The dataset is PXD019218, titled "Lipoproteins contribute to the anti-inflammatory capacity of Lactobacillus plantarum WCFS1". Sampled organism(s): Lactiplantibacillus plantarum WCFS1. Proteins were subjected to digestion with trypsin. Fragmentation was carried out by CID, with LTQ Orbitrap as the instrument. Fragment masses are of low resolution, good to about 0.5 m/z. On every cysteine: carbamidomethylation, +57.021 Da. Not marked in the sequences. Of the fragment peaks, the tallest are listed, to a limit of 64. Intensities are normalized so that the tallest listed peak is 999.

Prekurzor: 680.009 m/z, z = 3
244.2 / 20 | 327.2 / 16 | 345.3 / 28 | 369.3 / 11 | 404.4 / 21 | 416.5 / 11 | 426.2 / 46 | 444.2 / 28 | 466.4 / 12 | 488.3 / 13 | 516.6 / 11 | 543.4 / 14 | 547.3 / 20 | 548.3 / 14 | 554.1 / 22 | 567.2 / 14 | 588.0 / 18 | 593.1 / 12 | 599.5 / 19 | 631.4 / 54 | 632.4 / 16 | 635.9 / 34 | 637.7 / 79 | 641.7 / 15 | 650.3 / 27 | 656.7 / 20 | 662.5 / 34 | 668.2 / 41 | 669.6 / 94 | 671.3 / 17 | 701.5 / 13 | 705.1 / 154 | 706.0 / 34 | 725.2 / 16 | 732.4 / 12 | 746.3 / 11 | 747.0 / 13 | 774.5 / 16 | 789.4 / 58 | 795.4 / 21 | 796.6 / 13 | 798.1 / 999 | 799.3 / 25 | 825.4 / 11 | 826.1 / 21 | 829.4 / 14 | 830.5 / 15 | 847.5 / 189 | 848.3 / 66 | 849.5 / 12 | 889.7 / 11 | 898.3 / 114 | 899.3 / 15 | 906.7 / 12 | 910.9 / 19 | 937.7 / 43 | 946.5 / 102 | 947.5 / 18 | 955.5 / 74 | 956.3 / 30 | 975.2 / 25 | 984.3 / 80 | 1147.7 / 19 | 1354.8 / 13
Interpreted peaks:
ion	m/z
y11^2	669.6
y12^2 +A	705.1
y13^2 +W	798.1
y15^2 +TV	898.3
y16^2 +D	955.5
y17^2 +G	984.3
b4	345.3
b5 +V	444.2
y17-H2O^2	975.2
b5-H2O	426.2
b17-H2O^2	937.7
y7 or y14^2	847.5
b17^2 or y16-H2O^2	946.5
Candidate peptides:
* AGDTVWAYAQKYHVSVDK: 99%
Modifications: none
Formula: C93H136N24O28
Monoisotopic mass: 2036.9956 Da
Protein: Extracellular protein,gamma-D-glutamate-meso-diaminopimelate muropeptidase (lp_3421, F9UUA0)
Species: Lactiplantibacillus plantarum
Observed mass: 2037.005 Da